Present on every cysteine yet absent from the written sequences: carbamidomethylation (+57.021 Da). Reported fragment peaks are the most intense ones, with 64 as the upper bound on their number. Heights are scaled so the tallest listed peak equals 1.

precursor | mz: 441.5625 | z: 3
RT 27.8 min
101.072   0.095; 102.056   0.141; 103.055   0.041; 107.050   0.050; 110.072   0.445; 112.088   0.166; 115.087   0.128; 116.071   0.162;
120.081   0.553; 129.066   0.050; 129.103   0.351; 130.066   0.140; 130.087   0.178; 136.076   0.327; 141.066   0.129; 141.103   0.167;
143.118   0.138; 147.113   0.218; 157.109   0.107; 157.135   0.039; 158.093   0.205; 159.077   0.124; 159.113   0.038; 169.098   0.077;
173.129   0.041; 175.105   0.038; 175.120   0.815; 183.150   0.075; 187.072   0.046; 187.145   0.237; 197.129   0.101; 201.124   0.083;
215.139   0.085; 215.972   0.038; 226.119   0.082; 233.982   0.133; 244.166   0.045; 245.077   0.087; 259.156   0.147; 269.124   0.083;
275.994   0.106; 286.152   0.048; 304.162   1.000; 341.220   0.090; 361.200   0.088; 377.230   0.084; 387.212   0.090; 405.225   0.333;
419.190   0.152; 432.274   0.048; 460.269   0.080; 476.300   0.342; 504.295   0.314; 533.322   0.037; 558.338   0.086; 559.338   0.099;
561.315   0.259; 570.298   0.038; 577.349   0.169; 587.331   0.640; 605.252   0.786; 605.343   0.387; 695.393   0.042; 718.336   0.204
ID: RFTVTIGEDER (99%)
Monoisotopic mass: 1321.6626 Da
Precursor error: +2.3 ppm
Share of listed intensity explained: 63%
Backbone bonds with an ion: 7 of 10
Source protein: Zinc finger CCCH domain-containing protein 18 (ZC3H18, Q86VM9)
Protein positions: 329-339
Taxon: Homo sapiens
Stretches of unproven order: R1-T3, G7-E8
Ions assigned:
102.06	Imm-E
112.09	Imm-R-NH3
120.08	Imm-F
157.11	y1-H2O
158.09	y1-NH3
159.08	int(GE-CO)
173.13	int(TV-CO)
175.12	y1
187.07	int(GE)
187.15	int(TI-CO)
197.13	int(TI-H2O)
201.12	int(TV)
215.14	int(TI)
245.08	int(ED)
286.15	y2-H2O
304.16	y2
377.23	a3
387.21	b3-H2O
405.23	b3
419.19	y3
476.30	a4
504.30	b4
577.35	a5
587.33	b5-H2O
605.25	y5
605.34	b5
718.34	y6

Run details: The sample was obtained from Homo sapiens. Conditions of this sample: strain: HUVEC (primary human umbilical vein endothelial cells); material: endothelial cells; treatment: interleukin 1-beta; extract: nuclear protein fraction; method: label-free DDA, Q Exactive. Proteolysis was carried out with trypsin. Fragmentation was done with HCD.